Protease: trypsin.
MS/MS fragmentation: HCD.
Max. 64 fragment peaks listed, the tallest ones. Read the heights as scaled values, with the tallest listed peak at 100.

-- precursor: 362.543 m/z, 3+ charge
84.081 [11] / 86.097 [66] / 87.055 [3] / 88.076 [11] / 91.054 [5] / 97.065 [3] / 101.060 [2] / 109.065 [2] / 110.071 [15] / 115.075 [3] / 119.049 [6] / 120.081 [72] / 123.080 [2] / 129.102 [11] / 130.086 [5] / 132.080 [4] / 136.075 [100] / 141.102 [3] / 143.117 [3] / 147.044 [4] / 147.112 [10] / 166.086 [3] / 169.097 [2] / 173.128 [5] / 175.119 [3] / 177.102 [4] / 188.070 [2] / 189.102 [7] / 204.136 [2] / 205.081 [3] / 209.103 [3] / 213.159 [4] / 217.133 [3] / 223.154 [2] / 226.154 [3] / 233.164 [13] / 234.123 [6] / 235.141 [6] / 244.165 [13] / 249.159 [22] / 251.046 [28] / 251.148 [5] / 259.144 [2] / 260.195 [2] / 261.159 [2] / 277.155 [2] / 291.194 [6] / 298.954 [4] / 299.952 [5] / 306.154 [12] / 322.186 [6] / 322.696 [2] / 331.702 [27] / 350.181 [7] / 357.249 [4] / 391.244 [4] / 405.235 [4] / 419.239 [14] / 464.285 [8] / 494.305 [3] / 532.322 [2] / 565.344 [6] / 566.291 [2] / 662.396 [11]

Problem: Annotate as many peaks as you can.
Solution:
  84.081 imm K-NH3
  86.097 imm L/I
  110.071 imm H
  120.081 imm F
  129.102 y1-H2O
  130.086 y1-NH3
  136.075 imm Y
  141.102 int PA-CO
  147.112 y1
  169.097 int PA
  209.103 int AH
  223.154 int HL-CO
  226.154 y2-H2O
  233.164 int IF-CO
  244.165 y2
  249.159 a2
  251.148 int HL
  259.144 b2-H2O
  261.159 int IF
  277.155 b2
  306.154 int PAH
  322.186 int AHL
  331.702 y6^2
  357.249 y3
  405.235 y7^2
  419.239 int PAHL
  494.305 y4
  565.344 y5
  662.396 y6

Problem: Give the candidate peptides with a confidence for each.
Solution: YIFPAHLPK [very strong]

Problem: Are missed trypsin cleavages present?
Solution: Missed sites: 0.